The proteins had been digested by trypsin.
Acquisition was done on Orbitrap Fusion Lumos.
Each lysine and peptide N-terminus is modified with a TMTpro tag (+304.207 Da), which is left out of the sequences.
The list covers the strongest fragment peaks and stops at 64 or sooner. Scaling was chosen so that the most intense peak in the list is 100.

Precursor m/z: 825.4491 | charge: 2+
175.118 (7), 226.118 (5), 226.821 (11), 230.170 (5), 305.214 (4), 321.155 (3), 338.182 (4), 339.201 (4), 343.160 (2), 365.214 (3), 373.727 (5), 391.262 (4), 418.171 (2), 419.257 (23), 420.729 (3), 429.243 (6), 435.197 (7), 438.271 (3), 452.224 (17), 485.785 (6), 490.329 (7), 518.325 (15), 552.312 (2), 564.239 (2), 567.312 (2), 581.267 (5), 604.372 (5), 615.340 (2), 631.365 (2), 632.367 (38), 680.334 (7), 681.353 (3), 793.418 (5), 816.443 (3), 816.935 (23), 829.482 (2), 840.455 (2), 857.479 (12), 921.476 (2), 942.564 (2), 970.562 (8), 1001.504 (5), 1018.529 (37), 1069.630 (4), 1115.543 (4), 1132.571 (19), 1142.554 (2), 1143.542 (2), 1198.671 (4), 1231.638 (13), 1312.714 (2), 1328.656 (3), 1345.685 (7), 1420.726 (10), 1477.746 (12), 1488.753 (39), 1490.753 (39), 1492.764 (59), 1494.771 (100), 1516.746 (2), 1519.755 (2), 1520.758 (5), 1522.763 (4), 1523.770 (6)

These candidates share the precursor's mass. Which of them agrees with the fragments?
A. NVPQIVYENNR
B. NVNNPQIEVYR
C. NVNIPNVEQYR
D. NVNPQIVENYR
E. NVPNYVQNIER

Option D: NVNPQIVENYR.

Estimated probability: 0.99
Assignments:
175.118	y1
226.118	internal-PQ
305.214	intact tag
321.155	y2-NH3
338.182	y2
339.201	internal-PQI
343.160	internal-VEN
391.262	a1
419.257	b1
435.197	y3-NH3
438.271	internal-PQIV
452.224	y3
490.329	a2
518.325	b2
564.239	y4-NH3
567.312	internal-PQIVE
581.267	y4
604.372	a3
615.340	b3-NH3
632.367	b3
680.334	y5
681.353	internal-PQIVEN
793.418	y6
816.443	p-H2O^2+
816.935	p-NH3^2+
829.482	a5
840.455	b5-NH3
857.479	b5
921.476	y7
942.564	a6
970.562	b6
1001.504	y8-NH3
1018.529	y8
1069.630	b7
1115.543	y9-NH3
1132.571	y9
1198.671	b8
1231.638	y10
1312.714	b9